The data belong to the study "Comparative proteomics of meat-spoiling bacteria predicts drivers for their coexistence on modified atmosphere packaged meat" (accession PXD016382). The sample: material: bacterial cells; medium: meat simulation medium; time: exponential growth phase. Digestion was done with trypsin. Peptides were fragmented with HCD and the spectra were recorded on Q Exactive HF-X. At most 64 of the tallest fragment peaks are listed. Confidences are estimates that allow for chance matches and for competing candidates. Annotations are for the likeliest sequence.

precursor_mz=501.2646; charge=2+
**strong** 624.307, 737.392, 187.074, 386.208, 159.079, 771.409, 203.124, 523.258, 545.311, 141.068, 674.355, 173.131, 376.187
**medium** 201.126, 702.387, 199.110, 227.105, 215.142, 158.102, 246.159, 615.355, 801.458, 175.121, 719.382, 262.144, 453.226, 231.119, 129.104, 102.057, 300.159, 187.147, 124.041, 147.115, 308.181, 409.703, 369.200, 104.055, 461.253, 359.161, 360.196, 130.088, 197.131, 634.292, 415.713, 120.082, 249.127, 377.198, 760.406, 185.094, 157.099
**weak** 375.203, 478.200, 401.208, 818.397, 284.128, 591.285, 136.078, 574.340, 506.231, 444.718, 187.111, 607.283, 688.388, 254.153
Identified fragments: 175.121 (y1), 246.159 (y2), 375.203 (y3), 545.311 (y5), 674.355 (y6), 771.409 (y7), 386.208 (y7^2+), 231.119 (b2), 203.124 (a2), 284.128 (int. PEG), 300.159 (int. EGI), 102.057 (imm(E)), 104.055 (imm(M))
First choice: MVPEGIEAR 99%
Mods: none
Monoisotopic mass: 1000.5012 Da
Mass error: +13.4 ppm
Bond coverage: 6 of 8
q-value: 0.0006
Observed mass: 1000.515 Da
Stretches of unproven order: M1-V2, G5-I6